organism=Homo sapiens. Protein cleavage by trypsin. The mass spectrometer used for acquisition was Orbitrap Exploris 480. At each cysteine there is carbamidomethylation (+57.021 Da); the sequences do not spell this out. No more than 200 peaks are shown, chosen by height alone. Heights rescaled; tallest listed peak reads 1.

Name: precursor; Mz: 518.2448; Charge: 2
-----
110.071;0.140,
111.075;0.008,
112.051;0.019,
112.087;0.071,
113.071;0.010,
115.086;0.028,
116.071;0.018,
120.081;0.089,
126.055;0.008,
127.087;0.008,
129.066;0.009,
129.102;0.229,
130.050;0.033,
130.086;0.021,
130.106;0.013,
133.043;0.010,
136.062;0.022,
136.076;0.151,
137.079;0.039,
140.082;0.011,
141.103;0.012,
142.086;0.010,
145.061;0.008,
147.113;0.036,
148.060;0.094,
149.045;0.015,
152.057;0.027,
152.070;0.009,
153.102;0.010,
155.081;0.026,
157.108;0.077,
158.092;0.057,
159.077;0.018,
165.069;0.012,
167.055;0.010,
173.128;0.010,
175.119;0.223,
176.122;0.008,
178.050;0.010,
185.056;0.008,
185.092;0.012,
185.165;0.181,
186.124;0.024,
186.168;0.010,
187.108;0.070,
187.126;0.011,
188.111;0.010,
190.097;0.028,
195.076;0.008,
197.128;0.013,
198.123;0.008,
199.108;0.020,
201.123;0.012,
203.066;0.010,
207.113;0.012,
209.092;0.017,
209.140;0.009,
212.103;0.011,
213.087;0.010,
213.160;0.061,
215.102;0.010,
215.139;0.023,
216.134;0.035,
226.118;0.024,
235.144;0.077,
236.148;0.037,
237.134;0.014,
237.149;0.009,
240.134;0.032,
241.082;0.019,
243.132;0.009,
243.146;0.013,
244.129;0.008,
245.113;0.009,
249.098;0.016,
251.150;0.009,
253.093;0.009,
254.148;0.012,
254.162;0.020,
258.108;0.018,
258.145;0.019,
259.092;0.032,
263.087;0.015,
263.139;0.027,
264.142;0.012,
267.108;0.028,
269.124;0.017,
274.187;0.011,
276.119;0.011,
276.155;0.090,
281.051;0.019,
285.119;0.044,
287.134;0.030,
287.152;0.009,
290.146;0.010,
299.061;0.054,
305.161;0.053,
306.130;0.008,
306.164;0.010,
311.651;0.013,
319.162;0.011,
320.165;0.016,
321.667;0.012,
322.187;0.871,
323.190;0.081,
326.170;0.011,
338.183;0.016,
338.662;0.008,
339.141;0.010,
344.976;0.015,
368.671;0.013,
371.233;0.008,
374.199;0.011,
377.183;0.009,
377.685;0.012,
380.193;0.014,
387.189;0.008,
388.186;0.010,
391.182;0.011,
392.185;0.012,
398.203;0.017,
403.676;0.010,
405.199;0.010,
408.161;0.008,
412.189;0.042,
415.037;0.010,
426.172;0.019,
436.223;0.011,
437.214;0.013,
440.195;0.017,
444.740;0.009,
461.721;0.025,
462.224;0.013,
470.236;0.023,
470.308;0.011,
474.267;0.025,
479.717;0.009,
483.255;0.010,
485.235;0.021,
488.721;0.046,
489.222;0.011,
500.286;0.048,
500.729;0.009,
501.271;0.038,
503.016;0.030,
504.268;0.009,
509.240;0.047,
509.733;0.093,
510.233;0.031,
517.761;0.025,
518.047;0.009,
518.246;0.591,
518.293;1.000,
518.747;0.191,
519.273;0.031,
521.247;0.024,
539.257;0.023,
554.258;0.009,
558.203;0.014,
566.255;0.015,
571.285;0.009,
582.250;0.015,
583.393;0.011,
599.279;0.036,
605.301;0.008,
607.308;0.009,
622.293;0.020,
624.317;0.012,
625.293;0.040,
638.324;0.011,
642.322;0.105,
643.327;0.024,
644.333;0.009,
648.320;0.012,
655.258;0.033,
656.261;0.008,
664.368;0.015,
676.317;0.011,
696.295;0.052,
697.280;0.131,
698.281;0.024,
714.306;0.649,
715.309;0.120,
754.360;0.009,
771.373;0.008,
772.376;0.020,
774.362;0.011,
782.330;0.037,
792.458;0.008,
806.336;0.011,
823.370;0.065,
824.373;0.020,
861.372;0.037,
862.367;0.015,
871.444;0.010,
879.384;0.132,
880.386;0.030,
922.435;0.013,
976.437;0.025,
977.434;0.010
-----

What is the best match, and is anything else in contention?
RPSEEDFR
Estimated probability: 0.99
Runners-up: none in contention

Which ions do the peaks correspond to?
175.12 is y1, 322.19 is y2, 437.21 is y3, 566.26 is y4, 782.33 is y6, 879.38 is y7, 440.20 is y7²⁺, 254.16 is b2, 470.24 is b4, 599.28 is b5, 714.31 is b6, 861.37 is b7, 157.11 is y1-H2O, 158.09 is y1-NH3, 305.16 is y2-NH3, 237.13 is b2-NH3, 582.25 is b5-NH3, 696.30 is b6-H2O, 697.28 is b6-NH3, 571.29 is a5, 509.24 is parent-H2O²⁺, 509.73 is parent-NH3²⁺, 518.25 is parent²⁺, 185.09 is PS internal, 241.08 is EE-H2O internal, 259.09 is EE internal, 558.20 is PSEED internal, 112.09 is imm(R-NH3), 120.08 is imm(F), 176.12 is y1 13C, 306.16 is y2-NH3 13C, 323.19 is y2 13C, 510.23 is parent-NH3²⁺ 13C, 518.75 is parent²⁺ 13C, 698.28 is b6-NH3 13C, 715.31 is b6 13C, 880.39 is y7 13C

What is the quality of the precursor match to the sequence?
We calculate m/z 518.2463, so the error is -3.0 ppm.